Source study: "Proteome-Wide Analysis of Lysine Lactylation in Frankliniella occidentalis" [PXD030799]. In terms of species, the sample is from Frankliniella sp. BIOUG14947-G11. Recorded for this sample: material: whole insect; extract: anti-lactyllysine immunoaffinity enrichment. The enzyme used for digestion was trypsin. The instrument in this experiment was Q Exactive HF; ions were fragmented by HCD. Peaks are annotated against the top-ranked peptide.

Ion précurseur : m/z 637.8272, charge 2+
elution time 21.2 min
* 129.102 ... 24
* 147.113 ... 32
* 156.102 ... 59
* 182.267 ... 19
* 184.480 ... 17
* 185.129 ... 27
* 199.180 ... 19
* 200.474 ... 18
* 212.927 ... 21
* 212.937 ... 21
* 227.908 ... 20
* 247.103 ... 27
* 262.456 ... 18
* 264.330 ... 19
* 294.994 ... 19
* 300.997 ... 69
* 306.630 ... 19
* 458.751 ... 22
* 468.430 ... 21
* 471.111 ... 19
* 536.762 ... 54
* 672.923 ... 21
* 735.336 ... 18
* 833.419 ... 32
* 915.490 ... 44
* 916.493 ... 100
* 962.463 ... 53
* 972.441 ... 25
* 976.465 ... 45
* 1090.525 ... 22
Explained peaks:
y1 147.113
y6 833.419
y7 962.463
y8 1090.525
b2 185.129
y1-H2O 129.102
y8-H2O²⁺ 536.762
Likeliest peptide: IAQEEEEK(+72.02)VK
Est. probability: 0.40
Runners-up: none
Precursor neutral mass: 1273.640 Da